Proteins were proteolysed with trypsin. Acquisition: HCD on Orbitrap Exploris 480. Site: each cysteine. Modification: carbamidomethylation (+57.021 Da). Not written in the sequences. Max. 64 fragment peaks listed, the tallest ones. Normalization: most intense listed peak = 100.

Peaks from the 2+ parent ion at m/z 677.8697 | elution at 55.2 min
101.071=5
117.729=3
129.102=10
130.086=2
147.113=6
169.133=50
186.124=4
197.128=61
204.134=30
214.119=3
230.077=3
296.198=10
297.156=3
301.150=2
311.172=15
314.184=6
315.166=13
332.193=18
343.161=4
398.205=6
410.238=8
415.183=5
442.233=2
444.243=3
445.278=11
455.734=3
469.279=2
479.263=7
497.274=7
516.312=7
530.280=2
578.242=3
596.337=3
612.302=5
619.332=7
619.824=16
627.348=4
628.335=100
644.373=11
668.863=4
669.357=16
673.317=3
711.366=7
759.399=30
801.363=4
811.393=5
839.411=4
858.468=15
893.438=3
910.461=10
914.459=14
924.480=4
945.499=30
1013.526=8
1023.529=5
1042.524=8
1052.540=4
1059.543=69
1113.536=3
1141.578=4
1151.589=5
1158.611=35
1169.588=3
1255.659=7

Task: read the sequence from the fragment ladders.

Precursor: m/z 677.8697; charge: 2+; neutral mass: 1353.725 Da.

y series, reading in from the C-terminus, initial value water plus a proton (19.018):
y1 147.113: +128.095 = K
y2 204.134: +57.021 = G
y3 332.193: +128.059 = Q
y4 445.278: +113.085 = L/I
y5 516.312: +71.034 = A
y6 644.373: +128.061 = Q
y7 759.399: +115.026 = D
y8 858.468: +99.069 = V
y9 945.499: +87.031 = S
y10 1059.543: +114.044 = N
y11 1158.611: +99.068 = V
y12 1255.659: +97.048 = P
Step from the final y ion to the whole peptide (MH+): 99.07 = V

b series, N-terminal residue first, counted from a proton (1.007):
b2 197.128: +196.121 = maybe P + V; order not shown
b3 296.198: +99.070 = V
b4 410.238: +114.040 = N
b5 497.274: +87.036 = S
b6 596.337: +99.063 = V
b7 711.366: +115.029 = D
b9 910.461: +199.095 = maybe A + Q; order not shown
b11 1151.589: +241.128 = maybe L/I + Q; order not shown
What is left from the last b ion to MH+ less water: 185.13 = maybe G + K; order not shown

Result: VPVNSVDQALQGK, 1353.725 Da (calculated). The masses do not tell L from I, so that choice is not read from the ladders.

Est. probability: 99%
Ions assigned:
  628.335 y12++
  1059.543 y10
  197.128 b2
  169.133 a2
  1158.611 y11
  204.134 y2
  759.399 y7
  945.499 y9
  332.193 y3
  619.824 y12-NH3++
  669.357 precursor-NH3++
  858.468 y8
  311.172 PVN internal
  315.166 y3-NH3
  644.373 y6
  445.278 y4
  129.102 y1-H2O
  296.198 b3
  910.461 b9
  410.238 b4
  1042.524 y10-NH3
  497.274 b5
  711.366 b7
  619.332 y12-H2O++
  516.312 y5
  479.263 b5-H2O
  1255.659 y12
  147.113 y1
  314.184 y3-H2O
  398.205 PVNS internal
  101.071 immonium Q
  612.302 PVNSVD internal
  1151.589 b11
  1141.578 y11-NH3
  186.124 y2-H2O
  668.863 precursor-H2O++
  627.348 y6-NH3
  893.438 b9-NH3
  214.119 VN internal
  596.337 b6
  130.086 y1-NH3
  530.280 y10++
  469.279 a5
  301.150 VNS internal
Probable co-eluting peptide: GDGLVLQDNPAEK, 2+, precursor 678.34. Ions: b3 230.077, b4 343.161, b5 442.233, y4 444.243, y6 673.317, y8 914.459, y9 1013.526